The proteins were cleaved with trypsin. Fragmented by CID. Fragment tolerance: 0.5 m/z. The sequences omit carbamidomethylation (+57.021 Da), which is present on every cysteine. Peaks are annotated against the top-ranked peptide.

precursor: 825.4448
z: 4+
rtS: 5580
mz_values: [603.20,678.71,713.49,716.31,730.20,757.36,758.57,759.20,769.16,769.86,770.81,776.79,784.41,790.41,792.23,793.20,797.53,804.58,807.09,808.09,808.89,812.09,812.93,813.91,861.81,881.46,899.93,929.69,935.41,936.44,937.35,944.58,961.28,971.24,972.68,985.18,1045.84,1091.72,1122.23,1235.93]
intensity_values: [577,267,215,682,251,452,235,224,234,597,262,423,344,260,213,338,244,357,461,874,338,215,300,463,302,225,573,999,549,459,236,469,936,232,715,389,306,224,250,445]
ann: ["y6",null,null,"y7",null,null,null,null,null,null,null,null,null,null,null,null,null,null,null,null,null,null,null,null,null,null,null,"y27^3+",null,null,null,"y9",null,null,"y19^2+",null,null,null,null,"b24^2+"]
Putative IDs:
#1 ELAAQPDVDGFLVGGASLKPEFIDIINAATVK (uncertain, 60%)
Precursor neutral mass: 3297.750 Da